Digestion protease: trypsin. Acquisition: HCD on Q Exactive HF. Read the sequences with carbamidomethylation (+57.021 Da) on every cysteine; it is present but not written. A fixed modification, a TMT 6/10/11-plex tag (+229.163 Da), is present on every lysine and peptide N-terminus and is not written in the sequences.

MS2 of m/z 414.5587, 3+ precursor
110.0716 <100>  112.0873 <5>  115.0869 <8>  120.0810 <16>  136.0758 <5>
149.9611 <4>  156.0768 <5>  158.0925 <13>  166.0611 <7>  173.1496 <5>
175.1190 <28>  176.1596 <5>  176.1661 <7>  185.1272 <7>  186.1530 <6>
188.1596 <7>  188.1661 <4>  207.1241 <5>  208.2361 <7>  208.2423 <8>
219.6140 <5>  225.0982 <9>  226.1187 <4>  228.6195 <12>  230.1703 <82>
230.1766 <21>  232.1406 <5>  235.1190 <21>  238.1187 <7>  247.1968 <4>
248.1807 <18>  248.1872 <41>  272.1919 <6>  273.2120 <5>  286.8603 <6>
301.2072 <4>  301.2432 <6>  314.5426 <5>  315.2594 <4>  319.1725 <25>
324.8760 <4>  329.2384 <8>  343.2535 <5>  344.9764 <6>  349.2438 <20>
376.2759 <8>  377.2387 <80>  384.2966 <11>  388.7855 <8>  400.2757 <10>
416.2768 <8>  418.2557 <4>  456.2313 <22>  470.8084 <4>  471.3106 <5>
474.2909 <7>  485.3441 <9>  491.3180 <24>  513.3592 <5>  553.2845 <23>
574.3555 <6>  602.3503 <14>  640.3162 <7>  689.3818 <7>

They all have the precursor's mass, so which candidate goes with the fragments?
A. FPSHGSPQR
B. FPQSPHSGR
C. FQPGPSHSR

FPQSPHSGR, option B.

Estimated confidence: secure
Explained peaks: y1 = 175.1190; y2 = 232.1406; y3 = 319.1725; y4 = 456.2313; y4^2+ = 228.6195; y5 = 553.2845; y6 = 640.3162; b1 = 377.2387; b2 = 474.2909; b3 = 602.3503; b4 = 689.3818; y1-17 = 158.0925; y4-18^2+ = 219.6140; a1 = 349.2438; a3 = 574.3555; internal PH-28 = 207.1241; internal HS = 225.0982; internal PQ = 226.1187; internal PH = 235.1190; immonium H = 110.0716; immonium R-17 = 112.0873; immonium F = 120.0810; intact tag = 230.1703